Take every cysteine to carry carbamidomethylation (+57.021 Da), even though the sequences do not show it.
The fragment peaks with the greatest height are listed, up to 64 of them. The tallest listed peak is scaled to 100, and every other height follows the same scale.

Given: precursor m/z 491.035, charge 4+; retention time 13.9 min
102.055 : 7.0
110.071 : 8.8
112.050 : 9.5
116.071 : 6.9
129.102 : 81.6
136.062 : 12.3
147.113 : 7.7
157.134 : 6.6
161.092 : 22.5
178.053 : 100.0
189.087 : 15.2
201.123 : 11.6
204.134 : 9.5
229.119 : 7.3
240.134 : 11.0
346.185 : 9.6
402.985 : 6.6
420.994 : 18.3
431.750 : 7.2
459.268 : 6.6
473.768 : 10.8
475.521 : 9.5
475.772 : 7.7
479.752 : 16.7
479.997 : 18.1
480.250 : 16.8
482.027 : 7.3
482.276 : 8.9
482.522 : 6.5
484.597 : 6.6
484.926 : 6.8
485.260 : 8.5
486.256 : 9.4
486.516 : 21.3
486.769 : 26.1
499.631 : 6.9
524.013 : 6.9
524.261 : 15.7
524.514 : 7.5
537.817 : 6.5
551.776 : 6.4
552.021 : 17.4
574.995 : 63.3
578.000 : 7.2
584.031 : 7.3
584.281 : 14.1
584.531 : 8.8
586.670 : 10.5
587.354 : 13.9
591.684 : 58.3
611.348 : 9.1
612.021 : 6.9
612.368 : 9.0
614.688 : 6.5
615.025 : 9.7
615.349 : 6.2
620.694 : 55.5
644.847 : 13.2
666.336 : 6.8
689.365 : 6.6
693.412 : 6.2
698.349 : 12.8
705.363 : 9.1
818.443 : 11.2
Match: TSSSRAVVVKKIETRDGK
Match confidence: 0.99
Calculated monoisotopic mass: 1960.1065 Da; Matched intensity: 34%; Bond coverage: 11 of 17; Source protein: Keratin, type II cytoskeletal 8 (KRT8, P05787); Protein positions: 455-472; Taxon: Homo sapiens; Stretches of unproven order: S3-V7, T14-D16
Labelled peaks: [(102.055, "immonium E"), (129.102, "y1-H2O"), (147.113, "y1"), (161.092, "a2"), (189.087, "b2"), (204.134, "y2"), (473.768, "y8^2"), (537.817, "y9^2"), (586.670, "b16^3"), (587.354, "y10^2"), (591.684, "y16^3"), (620.694, "y17^3"), (689.365, "b7"), (693.412, "b13^2"), (705.363, "y6"), (818.443, "y7")]

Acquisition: This one is from Homo sapiens. Recorded for this sample: genotype: CPE knockout. Keep in mind that nobody digested this sample with a protease before measuring it. The measurements were made on Orbitrap Exploris 480.